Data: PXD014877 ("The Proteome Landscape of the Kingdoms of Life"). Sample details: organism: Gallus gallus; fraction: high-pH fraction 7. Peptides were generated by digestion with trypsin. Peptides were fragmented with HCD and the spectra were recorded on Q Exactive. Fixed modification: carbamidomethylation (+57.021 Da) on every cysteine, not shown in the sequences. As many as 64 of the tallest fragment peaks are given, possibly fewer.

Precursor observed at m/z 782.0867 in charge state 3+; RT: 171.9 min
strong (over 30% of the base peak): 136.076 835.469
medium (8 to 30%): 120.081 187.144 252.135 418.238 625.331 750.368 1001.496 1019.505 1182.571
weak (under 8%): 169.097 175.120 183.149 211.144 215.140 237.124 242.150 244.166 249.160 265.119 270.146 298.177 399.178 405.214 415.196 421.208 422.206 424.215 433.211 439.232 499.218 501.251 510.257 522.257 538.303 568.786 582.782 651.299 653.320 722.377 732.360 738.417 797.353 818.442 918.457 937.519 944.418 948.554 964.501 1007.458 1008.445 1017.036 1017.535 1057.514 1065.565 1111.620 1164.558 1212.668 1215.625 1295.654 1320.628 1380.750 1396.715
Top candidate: TIPPPETEVPATYIPISVTYR [0.99]
PTMs: none; Theoretical neutral mass: 2343.2362 Da; Error: +0.9 ppm; Intensity explained: 66%; Cleavages seen: 12 of 20; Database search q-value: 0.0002; Taxon: Gallus gallus; Observed mass: 2343.238 Da; Order taken from the database: T1-I2, P4-V9, P10-A11, T19-Y20
Identified fragments:
136.076  imm Y
169.097  int PA
175.120  y1
183.149  int IP-CO
187.144  a2
211.144  int IP
215.140  b2
237.124  int TY-CO
252.135  int PAT-H2O
265.119  int TY
270.146  int PAT
298.177  int PIS
418.238  y7(2+)
421.208  int PPPE
422.206  y3-NH3
433.211  int PATY
439.232  y3
522.257  int PPPET
538.303  y4
625.331  y5
651.299  int PPPETE
653.320  int PPETEV
738.417  y6
818.442  y7-NH3
835.469  y7
948.554  y8
964.501  b9
1017.036  y18(2+)
1017.535  y18(2+) isotope
1065.565  y19(2+)
1111.620  y9
1212.668  y10
1215.625  b12-H2O
1380.750  y12
1396.715  b13